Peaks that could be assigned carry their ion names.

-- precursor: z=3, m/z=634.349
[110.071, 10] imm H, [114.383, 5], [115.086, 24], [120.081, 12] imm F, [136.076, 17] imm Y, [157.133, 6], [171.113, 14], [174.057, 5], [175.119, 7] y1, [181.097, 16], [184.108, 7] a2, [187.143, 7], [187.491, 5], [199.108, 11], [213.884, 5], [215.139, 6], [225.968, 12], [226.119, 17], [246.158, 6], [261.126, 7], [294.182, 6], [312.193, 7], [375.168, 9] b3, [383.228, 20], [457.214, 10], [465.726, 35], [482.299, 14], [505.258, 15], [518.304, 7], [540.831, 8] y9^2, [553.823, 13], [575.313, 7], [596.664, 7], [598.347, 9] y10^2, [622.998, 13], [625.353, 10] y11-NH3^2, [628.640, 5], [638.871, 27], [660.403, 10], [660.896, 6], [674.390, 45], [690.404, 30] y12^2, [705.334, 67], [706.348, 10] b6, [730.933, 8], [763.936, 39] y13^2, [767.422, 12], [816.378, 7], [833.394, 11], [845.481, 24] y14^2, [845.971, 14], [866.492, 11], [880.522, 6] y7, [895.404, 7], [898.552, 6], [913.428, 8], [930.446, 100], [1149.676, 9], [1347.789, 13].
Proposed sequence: NPYFLADLSH(cam)AITLLR (35%)
Precursor neutral mass: 1900.025 Da

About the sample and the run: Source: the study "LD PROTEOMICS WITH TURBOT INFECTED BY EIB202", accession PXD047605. Material from Scophthalmus maximus was analysed. Recorded for this sample: material: liver lipid droplets; time: 48 hours post-injection; treatment: PBS injection (control). Digestion of the proteins employed trypsin. How were the spectra acquired? On Q Exactive HF, using HCD.